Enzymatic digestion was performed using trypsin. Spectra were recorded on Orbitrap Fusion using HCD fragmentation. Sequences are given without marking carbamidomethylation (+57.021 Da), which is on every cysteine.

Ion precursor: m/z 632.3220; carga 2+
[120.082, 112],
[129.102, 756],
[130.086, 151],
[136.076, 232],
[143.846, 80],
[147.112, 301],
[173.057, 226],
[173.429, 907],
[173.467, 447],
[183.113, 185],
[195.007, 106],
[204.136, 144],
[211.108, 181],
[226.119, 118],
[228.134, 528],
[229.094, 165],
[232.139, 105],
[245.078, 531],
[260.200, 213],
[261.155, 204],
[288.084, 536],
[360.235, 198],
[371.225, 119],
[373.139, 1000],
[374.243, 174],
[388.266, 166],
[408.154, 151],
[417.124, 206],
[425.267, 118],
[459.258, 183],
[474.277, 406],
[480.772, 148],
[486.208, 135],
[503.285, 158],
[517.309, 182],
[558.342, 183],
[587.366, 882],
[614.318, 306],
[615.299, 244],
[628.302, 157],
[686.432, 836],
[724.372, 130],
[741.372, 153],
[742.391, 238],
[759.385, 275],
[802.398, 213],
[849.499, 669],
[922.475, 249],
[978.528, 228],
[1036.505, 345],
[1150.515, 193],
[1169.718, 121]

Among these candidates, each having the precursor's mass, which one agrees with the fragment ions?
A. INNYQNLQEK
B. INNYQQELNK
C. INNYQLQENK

Select B (INNYQQELNK).

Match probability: 99%
Matched peaks: 129.10 (y1-18); 130.09 (y1-17); 136.08 (imm. Y); 147.11 (y1); 211.11 (b2-17); 228.13 (b2); 261.16 (y2); 374.24 (y3); 503.29 (y4); 614.32 (y5-17); 615.30 (b5-18); 759.39 (y6); 922.48 (y7); 1036.51 (y8)
Likely interfering peptide: DGDEYVLNGRK [z=2] - 173.06 (b2); 288.08 (b3); 360.24 (y3); 417.12 (b4); 474.28 (y4); 587.37 (y5); 686.43 (y6)